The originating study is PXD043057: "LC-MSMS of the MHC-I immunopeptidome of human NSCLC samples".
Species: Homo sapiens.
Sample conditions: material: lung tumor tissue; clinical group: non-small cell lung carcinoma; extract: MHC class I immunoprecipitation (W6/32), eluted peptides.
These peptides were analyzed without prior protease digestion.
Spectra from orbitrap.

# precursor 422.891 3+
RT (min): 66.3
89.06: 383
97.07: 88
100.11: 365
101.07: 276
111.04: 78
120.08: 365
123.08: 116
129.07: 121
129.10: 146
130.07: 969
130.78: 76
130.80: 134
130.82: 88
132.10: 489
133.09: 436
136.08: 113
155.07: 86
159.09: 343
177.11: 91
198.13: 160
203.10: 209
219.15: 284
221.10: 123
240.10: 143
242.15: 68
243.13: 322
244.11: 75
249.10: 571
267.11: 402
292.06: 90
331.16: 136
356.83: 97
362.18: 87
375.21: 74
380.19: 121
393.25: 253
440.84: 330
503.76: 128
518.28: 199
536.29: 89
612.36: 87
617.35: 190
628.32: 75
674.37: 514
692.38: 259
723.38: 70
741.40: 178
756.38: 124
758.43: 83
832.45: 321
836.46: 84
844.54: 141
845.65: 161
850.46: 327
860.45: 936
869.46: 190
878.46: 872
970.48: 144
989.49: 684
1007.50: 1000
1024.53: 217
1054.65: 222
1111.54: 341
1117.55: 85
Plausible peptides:
1. EHIRVGWEQL [99%]
Modified residues: none
Theoretical neutral mass: 1265.6517 Da
Cleavages seen: 7 of 9
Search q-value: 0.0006
Stretches of unproven order: E1-H2, V5-G6
Fragment annotation: 101.07 -> imm Q; 132.10 -> y1; 159.09 -> imm W; 242.15 -> y2-H2O; 243.13 -> y2-NH3; 244.11 -> internal GW; 249.10 -> b2-H2O; 267.11 -> b2; 362.18 -> b3-H2O; 380.19 -> b3; 518.28 -> b4-H2O; 536.29 -> b4; 617.35 -> b5-H2O; 674.37 -> b6-H2O; 692.38 -> b6; 860.45 -> b7-H2O; 869.46 -> y7-H2O; 878.46 -> b7; 989.49 -> b8-H2O; 1007.50 -> b8; 1117.55 -> b9-H2O